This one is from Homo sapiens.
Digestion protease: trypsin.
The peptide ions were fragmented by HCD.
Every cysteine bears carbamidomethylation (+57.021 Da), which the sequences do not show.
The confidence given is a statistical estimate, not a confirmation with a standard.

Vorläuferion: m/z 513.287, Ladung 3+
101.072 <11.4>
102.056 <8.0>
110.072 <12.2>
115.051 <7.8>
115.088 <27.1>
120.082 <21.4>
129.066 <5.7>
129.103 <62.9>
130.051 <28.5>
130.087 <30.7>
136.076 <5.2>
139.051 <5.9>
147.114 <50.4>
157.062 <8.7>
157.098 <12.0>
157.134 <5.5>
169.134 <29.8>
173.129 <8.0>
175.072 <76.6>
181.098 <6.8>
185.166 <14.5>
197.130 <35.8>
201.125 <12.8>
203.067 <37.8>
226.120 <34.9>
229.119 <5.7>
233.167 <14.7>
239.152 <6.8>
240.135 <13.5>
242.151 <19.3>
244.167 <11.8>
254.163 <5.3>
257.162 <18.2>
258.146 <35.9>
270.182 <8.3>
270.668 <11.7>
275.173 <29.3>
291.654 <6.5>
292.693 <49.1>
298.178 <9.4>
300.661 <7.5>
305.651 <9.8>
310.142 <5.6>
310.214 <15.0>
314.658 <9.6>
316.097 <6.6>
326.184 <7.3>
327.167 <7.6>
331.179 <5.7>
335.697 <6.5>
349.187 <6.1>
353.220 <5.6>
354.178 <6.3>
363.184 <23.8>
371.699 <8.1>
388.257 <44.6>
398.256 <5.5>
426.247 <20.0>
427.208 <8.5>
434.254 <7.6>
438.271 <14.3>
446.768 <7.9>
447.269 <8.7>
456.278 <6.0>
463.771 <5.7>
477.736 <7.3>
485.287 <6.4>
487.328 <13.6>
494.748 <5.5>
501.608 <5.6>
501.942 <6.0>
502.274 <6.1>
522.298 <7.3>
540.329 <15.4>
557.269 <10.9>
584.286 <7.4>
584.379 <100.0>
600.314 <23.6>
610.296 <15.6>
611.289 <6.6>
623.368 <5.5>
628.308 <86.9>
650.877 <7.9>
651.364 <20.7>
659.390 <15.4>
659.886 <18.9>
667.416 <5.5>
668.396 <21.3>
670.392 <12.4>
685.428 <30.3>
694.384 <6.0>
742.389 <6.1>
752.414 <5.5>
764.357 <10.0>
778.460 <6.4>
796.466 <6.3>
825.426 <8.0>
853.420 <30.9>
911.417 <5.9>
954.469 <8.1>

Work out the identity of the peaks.
Imm-Q (101.072), y1-H2O+ (129.103), y1-NH3+ (130.087), y1+ (147.114), PV-CO internal (169.134), a2+ (175.072), PV internal (197.130), b2+ (203.067), PQ internal (226.120), LQ internal (242.151), y4++ (244.167), PR internal (254.163), y2-H2O+ (257.162), y2-NH3+ (258.146), y2+ (275.173), y5++ (292.693), TPV internal (298.178), b6-H2O++ (305.651), PVL internal (310.214), b6++ (314.658), PQT internal (327.167), b7-H2O++ (354.178), b7++ (363.184), y3+ (388.257), PRTA internal (426.247), PVLQ internal (438.271), y8-H2O++ (446.768), y8-H2O++ iso1 (447.269), b9++ (477.736), y4+ (487.328), b5+ (557.269), y5+ (584.379), a6+ (600.314), b6-H2O+ (610.296), b6+ (628.308), PRTAPQ internal (651.364), y12-H2O++ (659.390), y12-NH3++ (659.886), y6-H2O+ (667.416), y12++ (668.396), y6+ (685.428), y7-NH3+ (796.466), a8+ (825.426), b8+ (853.420), b9+ (954.469)

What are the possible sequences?
DSPRTAPQTPVLQK [very high, 99%]

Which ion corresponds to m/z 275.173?
That peak, m/z 275.173, is y2+: the last 2 residues (QK), charge 1+.